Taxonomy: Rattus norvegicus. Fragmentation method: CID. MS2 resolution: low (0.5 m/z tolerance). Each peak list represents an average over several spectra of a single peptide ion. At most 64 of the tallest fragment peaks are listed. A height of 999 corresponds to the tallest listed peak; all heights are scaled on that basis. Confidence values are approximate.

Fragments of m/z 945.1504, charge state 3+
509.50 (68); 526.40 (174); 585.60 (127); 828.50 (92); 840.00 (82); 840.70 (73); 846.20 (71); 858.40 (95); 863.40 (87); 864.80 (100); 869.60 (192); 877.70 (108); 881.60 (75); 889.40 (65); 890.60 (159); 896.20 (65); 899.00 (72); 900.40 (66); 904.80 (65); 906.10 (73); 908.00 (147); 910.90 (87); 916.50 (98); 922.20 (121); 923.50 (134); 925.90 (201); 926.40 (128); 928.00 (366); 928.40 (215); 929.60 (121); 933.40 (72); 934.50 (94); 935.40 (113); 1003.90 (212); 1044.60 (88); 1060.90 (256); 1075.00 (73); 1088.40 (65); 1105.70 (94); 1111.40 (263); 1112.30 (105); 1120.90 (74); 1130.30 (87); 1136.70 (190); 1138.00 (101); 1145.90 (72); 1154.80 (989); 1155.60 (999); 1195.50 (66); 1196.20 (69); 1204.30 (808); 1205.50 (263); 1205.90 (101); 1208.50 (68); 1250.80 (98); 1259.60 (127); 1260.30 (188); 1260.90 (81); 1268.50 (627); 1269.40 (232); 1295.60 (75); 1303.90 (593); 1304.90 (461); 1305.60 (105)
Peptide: NLAQVSTNLLDFEVTALHTVYEEAR (highly likely)
Modifications: none
Formula: C125H197N33O42
Backbone bonds with an ion: 8 of 24
Protein's organism: Rattus norvegicus
Assignments: y20++ 1154.80, y21++ 1204.30, y22++ 1268.50, y23++ 1303.90, y19++ 1111.40, y18++ 1060.90, y17++ 1003.90, y23+++ 869.60, b5 526.40, y15++ 890.60, b9-H2O 923.50, b8 828.50, y15-H2O++ 881.60